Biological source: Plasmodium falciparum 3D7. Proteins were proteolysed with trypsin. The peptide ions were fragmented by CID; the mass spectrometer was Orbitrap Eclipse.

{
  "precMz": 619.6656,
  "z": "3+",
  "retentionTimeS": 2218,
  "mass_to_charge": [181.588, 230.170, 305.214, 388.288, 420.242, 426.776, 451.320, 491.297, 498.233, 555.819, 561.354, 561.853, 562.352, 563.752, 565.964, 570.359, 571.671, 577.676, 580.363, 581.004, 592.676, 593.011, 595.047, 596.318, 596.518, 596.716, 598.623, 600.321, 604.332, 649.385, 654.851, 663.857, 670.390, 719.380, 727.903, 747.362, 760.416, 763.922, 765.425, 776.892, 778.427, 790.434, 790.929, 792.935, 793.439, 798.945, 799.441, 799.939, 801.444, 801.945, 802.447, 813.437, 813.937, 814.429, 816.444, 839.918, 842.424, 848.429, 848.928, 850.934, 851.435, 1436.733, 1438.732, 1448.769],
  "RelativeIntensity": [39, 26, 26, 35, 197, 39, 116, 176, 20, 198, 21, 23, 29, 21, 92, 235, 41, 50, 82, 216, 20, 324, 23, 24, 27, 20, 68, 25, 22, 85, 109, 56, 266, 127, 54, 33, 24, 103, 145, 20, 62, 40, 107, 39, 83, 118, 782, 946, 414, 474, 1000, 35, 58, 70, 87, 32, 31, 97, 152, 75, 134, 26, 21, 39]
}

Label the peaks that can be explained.
451.320 (y1 +K[+304.2071]); 580.363 (y2 +E); 747.362 (y3 +S[+79.9663]); 719.380 (y6^2 +K[+304.2071]EE); 420.242 (b1 +[+304.2071]-D); 426.776 (b2^2 +K[+304.2071]); 491.297 (b3^2 +E); 555.819 (b4^2 +E); 562.352 (y2-H2O); 649.385 (y3-H3PO4); 778.427 (y4-H3PO4); 670.390 (y6-H3PO4^2); 654.851 (b6-H3PO4^2); 305.214 (tag ion)

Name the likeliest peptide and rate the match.
[+304.2071]-DK[+304.2071]EES[+79.9663]EK[+304.2071], probability 99%

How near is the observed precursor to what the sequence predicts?
Calculation gives m/z 619.6656, hence an error of 0.0 ppm.

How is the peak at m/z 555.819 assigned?
That peak, m/z 555.819, is b4^2: the first 4 residues (DKEE), charge 2+.

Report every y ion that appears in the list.
y1, y2, y3 and y6.

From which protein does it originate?
Translation-enhancing factor (PF3D7_0202400, O96127), residues 438 to 444.